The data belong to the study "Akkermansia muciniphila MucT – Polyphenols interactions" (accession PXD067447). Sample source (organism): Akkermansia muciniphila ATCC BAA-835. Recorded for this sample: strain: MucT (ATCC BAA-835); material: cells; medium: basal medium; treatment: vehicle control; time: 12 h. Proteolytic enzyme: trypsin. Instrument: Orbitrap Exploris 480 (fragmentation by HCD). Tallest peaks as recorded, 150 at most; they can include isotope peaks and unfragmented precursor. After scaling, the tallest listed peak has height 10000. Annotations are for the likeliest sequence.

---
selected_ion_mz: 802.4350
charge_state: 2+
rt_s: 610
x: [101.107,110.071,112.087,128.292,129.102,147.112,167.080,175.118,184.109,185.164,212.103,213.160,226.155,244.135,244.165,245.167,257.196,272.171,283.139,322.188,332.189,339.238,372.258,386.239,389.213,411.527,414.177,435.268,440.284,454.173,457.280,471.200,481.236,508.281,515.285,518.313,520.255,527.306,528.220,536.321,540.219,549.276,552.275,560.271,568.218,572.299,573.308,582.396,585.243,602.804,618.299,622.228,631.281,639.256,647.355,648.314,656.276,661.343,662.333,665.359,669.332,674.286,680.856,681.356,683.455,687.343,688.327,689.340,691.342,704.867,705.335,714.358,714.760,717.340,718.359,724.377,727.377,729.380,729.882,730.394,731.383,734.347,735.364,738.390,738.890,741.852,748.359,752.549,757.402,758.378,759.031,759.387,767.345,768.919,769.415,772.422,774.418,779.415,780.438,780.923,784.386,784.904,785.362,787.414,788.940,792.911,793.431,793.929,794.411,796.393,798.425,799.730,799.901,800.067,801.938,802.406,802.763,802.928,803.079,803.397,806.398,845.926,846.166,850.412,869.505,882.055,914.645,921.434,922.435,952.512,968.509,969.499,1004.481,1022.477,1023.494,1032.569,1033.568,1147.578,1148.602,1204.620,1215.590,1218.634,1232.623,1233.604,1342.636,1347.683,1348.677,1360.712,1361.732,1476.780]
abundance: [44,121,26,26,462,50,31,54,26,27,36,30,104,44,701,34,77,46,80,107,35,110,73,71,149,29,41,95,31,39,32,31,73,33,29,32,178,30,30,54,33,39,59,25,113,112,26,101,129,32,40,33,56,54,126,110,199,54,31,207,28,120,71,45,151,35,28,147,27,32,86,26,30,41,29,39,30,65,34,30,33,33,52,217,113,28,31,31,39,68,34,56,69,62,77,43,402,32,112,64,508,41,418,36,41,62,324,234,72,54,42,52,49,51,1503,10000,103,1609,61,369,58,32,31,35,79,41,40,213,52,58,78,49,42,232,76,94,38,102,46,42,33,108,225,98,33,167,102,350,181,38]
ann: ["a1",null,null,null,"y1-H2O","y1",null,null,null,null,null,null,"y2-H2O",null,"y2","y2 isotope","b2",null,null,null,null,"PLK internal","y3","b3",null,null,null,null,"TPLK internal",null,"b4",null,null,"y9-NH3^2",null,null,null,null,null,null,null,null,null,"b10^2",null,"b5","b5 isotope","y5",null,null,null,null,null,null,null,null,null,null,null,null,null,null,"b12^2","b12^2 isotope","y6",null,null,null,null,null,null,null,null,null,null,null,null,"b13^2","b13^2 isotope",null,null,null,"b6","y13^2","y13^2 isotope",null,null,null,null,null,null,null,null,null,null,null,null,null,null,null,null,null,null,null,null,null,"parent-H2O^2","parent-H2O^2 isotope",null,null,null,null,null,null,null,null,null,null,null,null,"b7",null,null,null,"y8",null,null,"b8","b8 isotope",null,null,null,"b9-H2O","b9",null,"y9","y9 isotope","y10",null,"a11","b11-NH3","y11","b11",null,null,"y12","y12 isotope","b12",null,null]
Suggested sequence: KKEADYADTPLKPK, fairly confident
Mass error: -3.9 ppm; Matched intensity: 21%; Bond coverage: 13 of 13; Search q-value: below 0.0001; Taxon: Akkermansia muciniphila; Neutral mass: 1602.855 Da; Stretches of unproven order: none